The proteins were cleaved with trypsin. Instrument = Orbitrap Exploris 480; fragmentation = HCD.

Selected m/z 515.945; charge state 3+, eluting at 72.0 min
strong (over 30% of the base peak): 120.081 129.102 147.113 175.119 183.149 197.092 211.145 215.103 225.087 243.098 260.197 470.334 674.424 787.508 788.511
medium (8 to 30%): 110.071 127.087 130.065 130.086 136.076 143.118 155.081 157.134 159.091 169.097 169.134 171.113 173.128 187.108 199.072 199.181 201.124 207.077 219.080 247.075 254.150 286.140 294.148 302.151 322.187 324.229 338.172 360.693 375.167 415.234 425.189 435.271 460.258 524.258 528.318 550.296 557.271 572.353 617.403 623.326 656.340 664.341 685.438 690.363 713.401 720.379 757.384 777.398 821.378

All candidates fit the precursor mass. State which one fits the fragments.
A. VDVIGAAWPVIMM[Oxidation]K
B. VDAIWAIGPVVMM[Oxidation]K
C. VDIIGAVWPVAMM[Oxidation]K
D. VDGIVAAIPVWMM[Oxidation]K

Option: B; peptide: VDAIWAIGPVVMM[Oxidation]K.

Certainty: 0.90
Other candidates: VDAIWAIGPVVM[Oxidation]MK 0.05
Peak annotations under the best match:
- 129.102: y1-H2O
- 130.086: y1-NH3
- 147.113: y1
- 159.091: W immonium
- 187.108: a2
- 197.092: b2-H2O
- 215.103: b2
- 254.150: int(GPV)
- 286.140: b3
- 294.148: y2
- 360.693: y6^2
- 425.189: y3
- 460.258: y4-CH4SO
- 524.258: y4
- 623.326: y5
- 656.340: b6
- 713.401: y7-CH4SO
- 720.379: y6
- 777.398: y7